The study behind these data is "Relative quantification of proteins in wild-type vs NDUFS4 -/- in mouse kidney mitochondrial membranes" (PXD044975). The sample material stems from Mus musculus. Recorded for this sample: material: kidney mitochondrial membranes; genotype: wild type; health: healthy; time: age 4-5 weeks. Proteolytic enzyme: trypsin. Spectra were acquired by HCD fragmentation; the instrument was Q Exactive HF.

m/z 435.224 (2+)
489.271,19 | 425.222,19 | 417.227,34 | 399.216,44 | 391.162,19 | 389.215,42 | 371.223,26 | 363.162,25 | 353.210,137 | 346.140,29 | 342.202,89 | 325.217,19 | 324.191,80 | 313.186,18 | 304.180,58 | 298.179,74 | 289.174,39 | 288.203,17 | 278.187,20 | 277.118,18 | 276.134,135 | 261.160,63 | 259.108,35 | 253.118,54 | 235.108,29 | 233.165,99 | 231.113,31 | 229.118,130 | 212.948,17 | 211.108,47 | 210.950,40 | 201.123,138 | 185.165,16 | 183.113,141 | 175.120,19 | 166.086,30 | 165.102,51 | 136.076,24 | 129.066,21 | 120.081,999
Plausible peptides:
  EVLFQFS, probability 90%
Modified residues: none; Cleavages seen: 4 of 6; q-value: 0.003; From protein: Amino acid transporter heavy chain SLC3A1 (Slc3a1, Q91WV7); Residues: 70-76; Species: Mus musculus; Specificity: one end was not made by the enzyme
Peaks accounted for: 120.081 = immonium F; 201.123 = a2; 211.108 = b2-H2O; 229.118 = b2; 233.165 = int(LF-CO); 235.108 = y2-H2O; 253.118 = y2; 261.160 = int(LF); 276.134 = int(FQ); 324.191 = b3-H2O; 342.202 = b3; 363.162 = y3-H2O; 389.215 = int(LFQ); 489.271 = b4